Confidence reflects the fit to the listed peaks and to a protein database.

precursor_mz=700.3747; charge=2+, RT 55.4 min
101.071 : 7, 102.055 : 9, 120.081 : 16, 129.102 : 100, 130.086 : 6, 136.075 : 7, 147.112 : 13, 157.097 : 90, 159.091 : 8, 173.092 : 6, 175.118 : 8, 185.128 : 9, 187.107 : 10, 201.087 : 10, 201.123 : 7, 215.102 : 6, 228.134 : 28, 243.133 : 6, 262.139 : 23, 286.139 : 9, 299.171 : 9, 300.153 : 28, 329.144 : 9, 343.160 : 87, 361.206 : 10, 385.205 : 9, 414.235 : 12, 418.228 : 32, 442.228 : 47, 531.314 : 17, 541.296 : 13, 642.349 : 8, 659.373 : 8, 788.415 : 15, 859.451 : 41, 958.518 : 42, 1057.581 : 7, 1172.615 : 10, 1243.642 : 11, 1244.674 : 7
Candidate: [Carbamyl]-IADVVAEQLGVDK - very likely, 90%
Elemental formula: C60H102N16O22
Precursor error: -0.4 ppm
Matched intensity: 92%
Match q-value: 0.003
Measured neutral mass: 1398.735 Da
Order not shown by the fragments: none
Peak identities: 147.11 -> y1, 262.14 -> y2, 361.21 -> y3, 418.23 -> y4, 531.31 -> y5, 659.37 -> y6, 788.42 -> y7, 859.45 -> y8, 958.52 -> y9, 1057.58 -> y10, 1172.62 -> y11, 1243.64 -> y12, 157.10 -> b1, 228.13 -> b2, 343.16 -> b3, 442.23 -> b4, 541.30 -> b5, 130.09 -> y1-NH3, 642.35 -> y6-NH3, 129.10 -> a1, 414.24 -> a4, 173.09 -> AE-CO internal, 187.11 -> DV-CO internal, 201.09 -> AE internal, 215.10 -> DV internal, 286.14 -> ADV internal, 299.17 -> QLG internal, 300.15 -> VAE internal, 329.14 -> AEQ internal, 385.21 -> ADVV internal, 101.07 -> imm. Q, 102.06 -> imm. E

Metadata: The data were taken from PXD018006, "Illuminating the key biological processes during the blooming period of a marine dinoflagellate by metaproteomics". Taxon: Prorocentrum donghaiense. Trypsin digestion, Strata-X C18 desalting, high-pH reversed-phase fractionation into 10 fractions, each analysed twice by nano-LC-MS/MS on a Q Exactive HF, data-dependent top-30 acquisition, label-free. The sample: material: cells (field phytoplankton); setting: coastal sea, dinoflagellate bloom area; extract: tryptic peptides, high-pH reversed-phase fraction. enzyme=trypsin. Which instrument and fragmentation? Q Exactive HF and HCD.